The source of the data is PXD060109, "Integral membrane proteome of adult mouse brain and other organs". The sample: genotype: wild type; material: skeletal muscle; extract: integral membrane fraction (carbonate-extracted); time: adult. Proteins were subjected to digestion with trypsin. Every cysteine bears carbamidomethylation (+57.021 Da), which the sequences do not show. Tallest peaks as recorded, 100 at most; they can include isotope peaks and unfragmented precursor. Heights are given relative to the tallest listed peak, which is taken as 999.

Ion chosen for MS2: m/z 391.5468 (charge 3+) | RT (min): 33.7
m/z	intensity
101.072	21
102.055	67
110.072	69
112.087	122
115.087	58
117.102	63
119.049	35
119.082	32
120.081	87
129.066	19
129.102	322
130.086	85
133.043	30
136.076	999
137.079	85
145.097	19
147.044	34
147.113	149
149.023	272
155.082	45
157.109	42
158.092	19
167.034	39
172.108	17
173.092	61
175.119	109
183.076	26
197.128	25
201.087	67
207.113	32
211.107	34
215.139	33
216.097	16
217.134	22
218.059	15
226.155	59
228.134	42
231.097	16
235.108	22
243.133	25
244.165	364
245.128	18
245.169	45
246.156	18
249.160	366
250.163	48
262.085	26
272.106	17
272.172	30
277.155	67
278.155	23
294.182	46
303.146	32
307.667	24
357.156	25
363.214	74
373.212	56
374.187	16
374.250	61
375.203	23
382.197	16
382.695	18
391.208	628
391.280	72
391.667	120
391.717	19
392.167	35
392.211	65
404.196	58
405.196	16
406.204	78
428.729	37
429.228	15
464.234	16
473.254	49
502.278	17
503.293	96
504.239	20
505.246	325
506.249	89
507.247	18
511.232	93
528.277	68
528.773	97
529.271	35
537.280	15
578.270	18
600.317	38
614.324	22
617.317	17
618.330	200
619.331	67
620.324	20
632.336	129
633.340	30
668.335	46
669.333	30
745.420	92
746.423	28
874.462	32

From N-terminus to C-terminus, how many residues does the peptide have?
A total of 10 residues.

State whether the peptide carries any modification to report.
None.

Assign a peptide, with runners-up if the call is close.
{"VQAELEEARK": 0.99}

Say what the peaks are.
{"505.25": "b9-NH3++", "129.10": "y1-H2O", "147.11": "y1", "632.34": "y5", "112.09": "Imm-R-NH3", "528.77": "y9-NH3++", "503.29": "y4", "745.42": "y6", "130.09": "y1-NH3", "528.28": "y9-H2O++", "102.06": "Imm-E", "374.25": "y3", "373.21": "y6++", "473.25": "y8++", "228.13": "b2", "428.73": "y7-H2O++", "529.27": "y9-NH3++ 13C", "211.11": "b2-NH3", "874.46": "y7", "633.34": "y5 13C", "746.42": "y6 13C", "307.67": "y5-H2O++", "614.32": "y5-H2O", "101.07": "Imm-Q", "537.28": "y9++", "429.23": "y7-H2O++ 13C"}

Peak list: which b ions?
b2.

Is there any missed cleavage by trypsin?
It contains 1, located after R9.

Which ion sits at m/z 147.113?
The peak at m/z 147.113 is assigned to y1, which represents the last residue (K), charge 1+.